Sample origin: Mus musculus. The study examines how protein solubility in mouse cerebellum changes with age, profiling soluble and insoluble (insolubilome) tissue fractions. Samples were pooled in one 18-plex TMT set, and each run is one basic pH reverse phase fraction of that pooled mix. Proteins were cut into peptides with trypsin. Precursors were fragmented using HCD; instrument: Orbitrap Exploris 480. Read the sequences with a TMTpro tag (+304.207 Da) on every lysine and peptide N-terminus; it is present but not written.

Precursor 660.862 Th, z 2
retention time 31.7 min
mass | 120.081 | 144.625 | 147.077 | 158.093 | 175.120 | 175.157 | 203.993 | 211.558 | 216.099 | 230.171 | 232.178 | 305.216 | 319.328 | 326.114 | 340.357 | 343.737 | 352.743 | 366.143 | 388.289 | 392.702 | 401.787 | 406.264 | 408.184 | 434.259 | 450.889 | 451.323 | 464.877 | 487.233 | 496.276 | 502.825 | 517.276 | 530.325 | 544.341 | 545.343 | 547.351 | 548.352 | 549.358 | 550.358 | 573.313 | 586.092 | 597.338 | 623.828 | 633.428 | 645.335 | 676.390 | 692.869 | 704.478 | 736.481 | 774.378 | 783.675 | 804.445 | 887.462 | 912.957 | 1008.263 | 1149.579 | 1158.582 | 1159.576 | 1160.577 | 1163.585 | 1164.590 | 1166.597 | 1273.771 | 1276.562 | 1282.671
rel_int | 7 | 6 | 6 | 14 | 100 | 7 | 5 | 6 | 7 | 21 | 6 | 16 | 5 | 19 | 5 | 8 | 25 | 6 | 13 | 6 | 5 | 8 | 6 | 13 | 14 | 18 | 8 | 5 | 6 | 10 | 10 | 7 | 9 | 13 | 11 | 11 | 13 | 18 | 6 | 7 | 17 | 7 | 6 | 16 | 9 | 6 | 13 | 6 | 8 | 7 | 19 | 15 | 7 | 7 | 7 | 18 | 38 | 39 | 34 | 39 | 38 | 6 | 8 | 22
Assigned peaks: 175.120 (y(1)), 804.445 (b(4)), 305.216 (intact tag), 645.335 (y(5)), 887.462 (y(7)), 158.093 (y(1)-NH3), 434.259 (b(1)), 517.276 (y(4)), 676.390 (b(3)), 774.378 (y(6)), 406.264 (a(1))
Matches: {"EIEQVNER": "firm"}
Modified residues: only the fixed ones
Calculated mass: 1319.7006 Da
Share of listed intensity explained: 26%
Bonds covered: 5 of 7
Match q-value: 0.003
Taxon: Mus musculus
Order not fixed by the main ion series: V5-E7